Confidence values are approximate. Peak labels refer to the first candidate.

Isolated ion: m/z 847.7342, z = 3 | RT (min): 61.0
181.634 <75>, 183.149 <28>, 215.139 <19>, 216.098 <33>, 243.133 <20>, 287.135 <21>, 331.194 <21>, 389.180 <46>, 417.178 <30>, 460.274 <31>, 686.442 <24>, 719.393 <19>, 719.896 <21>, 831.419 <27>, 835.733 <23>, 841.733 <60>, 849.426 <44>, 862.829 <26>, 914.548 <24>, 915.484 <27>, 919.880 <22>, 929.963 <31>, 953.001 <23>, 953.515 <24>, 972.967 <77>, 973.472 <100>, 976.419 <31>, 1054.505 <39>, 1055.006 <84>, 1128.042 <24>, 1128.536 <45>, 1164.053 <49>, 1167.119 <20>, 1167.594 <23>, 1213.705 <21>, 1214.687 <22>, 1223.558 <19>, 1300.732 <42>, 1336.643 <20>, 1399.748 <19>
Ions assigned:
mz,ion
973.472,y17^2+i
1055.006,y18^2+i
972.967,y17^2
841.733,parent-H2O^3
1128.536,y19^2+i
1300.732,y12
1054.505,y18^2
216.098,b2
976.419,b17-NH3^2
460.274,y4
417.178,b4-NH3
862.829,b15-H2O^2
686.442,y6
914.548,y8
1128.042,y19^2
919.880,b16-NH3^2
719.896,y13^2+i
1213.705,y11
287.135,b3
719.393,y13^2
Likeliest peptide: QSAFYSMC[Carbamidomethyl]EHSGELDILIELAK (very likely, 90%)
PTMs: carbamidomethylation on C8; Precursor mass error: -4.7 ppm; Explained intensity: 57%; Bond coverage: 10 of 21; Protein: ATP-dependent bile acid permease (YBT1, P32386); Position in protein: 1628-1649; Organism: Saccharomyces cerevisiae; Order not fixed by the main ion series: Q1-S2, S6-E9, G12-L14, D15-I16, E19-K22

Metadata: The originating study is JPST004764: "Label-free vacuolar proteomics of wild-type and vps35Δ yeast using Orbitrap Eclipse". The sample is from Saccharomyces cerevisiae. Experimental condition: strain: BY4741; material: isolated vacuoles; genotype: vps35 deletion; time: stationary phase. Proteins were subjected to digestion with trypsin. Instrument and fragmentation method: Orbitrap Eclipse, HCD.